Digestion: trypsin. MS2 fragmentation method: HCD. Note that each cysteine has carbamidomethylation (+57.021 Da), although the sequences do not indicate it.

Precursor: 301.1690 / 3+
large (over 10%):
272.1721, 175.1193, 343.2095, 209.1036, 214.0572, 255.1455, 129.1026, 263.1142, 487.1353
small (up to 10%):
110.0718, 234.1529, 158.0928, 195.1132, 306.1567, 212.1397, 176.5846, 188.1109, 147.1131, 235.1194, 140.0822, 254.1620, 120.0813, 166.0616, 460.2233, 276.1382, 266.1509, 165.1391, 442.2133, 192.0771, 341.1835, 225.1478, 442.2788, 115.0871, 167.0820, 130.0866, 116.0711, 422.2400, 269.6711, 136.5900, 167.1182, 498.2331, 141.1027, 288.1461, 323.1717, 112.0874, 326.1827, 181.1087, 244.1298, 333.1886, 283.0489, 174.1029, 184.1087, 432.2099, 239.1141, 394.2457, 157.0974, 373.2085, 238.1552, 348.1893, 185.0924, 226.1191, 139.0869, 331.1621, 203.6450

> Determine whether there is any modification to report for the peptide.
Yes, this peptide carries oxidation on M1.

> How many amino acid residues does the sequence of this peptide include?
Its length is 8 residues.

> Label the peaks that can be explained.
[(175.1193, "y1 +R"), (272.1721, "y2 +P"), (136.5900, "y2^2"), (343.2095, "y3 +A"), (442.2788, "y4 +V"), (276.1382, "b2 +M(+15.99)K"), (460.2233, "b4 +PS"), (158.0928, "y1-NH3"), (254.1620, "y2-H2O"), (255.1455, "y2-NH3"), (326.1827, "y3-NH3"), (212.1397, "b2-CH4SO"), (442.2133, "b4-H2O"), (157.0974, "int(PS-CO)"), (167.0820, "int(PS-H2O)"), (185.0924, "int(PS)"), (112.0874, "R-NH3 immonium")]

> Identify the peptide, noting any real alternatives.
M(+15.99)KPSVAPR
P(correct): 99%